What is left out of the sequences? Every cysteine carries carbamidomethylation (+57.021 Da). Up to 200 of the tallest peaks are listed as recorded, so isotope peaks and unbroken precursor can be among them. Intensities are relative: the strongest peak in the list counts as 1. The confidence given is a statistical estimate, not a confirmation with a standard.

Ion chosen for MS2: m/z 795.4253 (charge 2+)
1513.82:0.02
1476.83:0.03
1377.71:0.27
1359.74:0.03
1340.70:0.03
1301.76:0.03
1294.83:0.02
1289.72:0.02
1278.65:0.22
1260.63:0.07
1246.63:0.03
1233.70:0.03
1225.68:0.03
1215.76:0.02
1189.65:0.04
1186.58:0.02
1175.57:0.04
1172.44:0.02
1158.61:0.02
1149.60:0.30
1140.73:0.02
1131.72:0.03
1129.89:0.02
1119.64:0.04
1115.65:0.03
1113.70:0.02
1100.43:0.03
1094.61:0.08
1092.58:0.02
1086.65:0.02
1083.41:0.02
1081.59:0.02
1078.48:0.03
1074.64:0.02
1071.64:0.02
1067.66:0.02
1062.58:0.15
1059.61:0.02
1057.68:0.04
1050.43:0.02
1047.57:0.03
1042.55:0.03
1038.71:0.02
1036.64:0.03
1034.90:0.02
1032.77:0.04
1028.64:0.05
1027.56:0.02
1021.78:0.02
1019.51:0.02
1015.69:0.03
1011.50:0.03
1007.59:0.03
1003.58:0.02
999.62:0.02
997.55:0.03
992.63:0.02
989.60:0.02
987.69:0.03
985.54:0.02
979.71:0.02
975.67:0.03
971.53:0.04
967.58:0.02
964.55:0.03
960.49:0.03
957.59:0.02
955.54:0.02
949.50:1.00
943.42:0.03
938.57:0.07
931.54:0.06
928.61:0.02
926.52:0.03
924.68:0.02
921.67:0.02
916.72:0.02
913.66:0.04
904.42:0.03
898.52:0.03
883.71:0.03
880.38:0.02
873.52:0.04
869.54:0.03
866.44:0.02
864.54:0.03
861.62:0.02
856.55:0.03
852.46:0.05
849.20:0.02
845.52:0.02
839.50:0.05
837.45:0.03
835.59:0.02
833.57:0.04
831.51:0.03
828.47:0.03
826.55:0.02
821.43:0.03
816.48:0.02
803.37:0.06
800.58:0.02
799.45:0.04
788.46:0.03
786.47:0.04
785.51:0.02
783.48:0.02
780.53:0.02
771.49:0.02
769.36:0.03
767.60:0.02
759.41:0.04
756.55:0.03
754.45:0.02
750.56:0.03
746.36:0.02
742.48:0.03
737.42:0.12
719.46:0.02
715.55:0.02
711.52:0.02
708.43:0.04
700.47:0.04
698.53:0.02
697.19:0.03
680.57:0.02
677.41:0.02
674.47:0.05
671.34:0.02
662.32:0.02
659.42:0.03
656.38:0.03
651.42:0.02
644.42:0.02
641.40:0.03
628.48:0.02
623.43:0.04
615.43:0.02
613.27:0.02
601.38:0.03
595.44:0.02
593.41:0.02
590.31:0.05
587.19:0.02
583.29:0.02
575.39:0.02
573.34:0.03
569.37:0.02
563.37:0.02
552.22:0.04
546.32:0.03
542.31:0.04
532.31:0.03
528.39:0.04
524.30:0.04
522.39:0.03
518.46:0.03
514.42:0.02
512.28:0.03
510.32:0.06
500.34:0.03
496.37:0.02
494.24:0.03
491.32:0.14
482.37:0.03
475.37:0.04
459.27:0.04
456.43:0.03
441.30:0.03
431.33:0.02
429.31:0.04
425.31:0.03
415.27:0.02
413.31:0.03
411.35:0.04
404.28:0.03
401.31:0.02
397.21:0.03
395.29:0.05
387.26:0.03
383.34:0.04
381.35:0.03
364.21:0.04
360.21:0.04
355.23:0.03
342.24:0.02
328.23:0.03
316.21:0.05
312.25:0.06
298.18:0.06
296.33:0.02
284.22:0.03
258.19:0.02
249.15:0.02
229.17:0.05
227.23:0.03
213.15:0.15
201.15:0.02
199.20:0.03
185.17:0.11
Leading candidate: IVVESLPDFVSQEK - 0.99
Chemical formula: C72H116N16O24; Calculated mass: 1588.8348 Da; Intensity explained: 39%; Bond coverage: 11 of 13; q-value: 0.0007; Residues the ladder does not order: Q12-K14
Marked peaks: 185.17 (a2) | 213.15 (b2) | 284.22 (a3) | 312.25 (b3) | 387.26 (y3-NH3) | 404.28 (y3) | 413.31 (a4) | 441.30 (b4) | 491.32 (y4) | 500.34 (a5) | 510.32 (b5-H2O) | 528.39 (b5) | 573.34 (y5-NH3) | 590.31 (y5) | 623.43 (b6-H2O) | 641.40 (b6) | 737.42 (y6) | 852.46 (y7) | 949.50 (y8) | 1062.58 (y9) | 1149.60 (y10) | 1186.58 (b11) | 1260.63 (y11-H2O) | 1278.65 (y11) | 1359.74 (y12-H2O) | 1377.71 (y12) | 1476.83 (y13)

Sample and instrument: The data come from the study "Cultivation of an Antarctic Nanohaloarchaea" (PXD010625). Conditions of this sample: run type: fraction series; organism: Candidatus Nanohaloarchaeum antarcticus with Halorubrum lacusprofundi (enrichment co-culture); material: cells (whole cell protein extract); extract: SDS-PAGE gel slice, in-gel trypsin digest; fraction: gel slice below 52 kDa. The digest was prepared with trypsin. Mass spectrometer: Orbitrap Fusion Lumos. Fragment m/z values are accurate only to about 0.5.